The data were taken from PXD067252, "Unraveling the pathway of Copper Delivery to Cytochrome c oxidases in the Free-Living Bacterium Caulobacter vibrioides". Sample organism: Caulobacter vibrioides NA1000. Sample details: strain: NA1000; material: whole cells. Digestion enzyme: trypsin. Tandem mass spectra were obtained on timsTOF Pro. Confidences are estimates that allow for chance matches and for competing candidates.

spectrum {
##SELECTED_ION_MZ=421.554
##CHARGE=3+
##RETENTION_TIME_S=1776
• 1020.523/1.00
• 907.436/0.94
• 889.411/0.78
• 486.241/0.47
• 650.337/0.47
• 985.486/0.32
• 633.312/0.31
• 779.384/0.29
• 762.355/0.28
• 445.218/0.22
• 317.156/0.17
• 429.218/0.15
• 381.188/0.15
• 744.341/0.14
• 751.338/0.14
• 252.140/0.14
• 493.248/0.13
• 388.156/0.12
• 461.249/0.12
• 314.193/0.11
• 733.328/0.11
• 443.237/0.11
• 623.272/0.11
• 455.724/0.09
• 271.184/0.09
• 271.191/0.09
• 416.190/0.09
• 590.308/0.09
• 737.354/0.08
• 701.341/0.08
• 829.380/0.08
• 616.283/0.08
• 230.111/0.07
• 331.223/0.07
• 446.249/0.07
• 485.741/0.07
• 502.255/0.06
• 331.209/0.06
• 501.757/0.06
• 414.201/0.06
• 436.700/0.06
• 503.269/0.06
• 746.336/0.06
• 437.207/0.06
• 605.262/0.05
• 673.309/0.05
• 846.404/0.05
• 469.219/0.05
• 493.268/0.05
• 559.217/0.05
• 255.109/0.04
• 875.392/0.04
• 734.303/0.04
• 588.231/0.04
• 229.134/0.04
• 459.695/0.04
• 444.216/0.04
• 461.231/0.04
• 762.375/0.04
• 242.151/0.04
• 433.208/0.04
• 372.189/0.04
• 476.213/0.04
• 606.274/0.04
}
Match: ELLQEFGDRR [confident, 99%]
Modified residues: none | Calculated mass: 1261.6415 Da | Share of listed intensity explained: 55% | Species: Caulobacter vibrioides | Precursor neutral mass: 1261.640 Da | Order taken from the database: E1-L2
Labelled peaks: 242.151: int. LQ, 252.140: y4 2+, 314.193: y2-NH3, 317.156: y5-NH3 2+, 331.223: y2, 381.188: y6-H2O 2+, 429.218: y3-NH3, 445.218: y7-H2O 2+, 446.249: y3, 486.241: y4-NH3, 501.757: y8-H2O 2+, 502.255: y8-NH3 2+, 503.269: y4, 633.312: y5-NH3, 650.337: y5, 762.355: y6-NH3, 779.384: y6, 907.436: y7, 1020.523: y8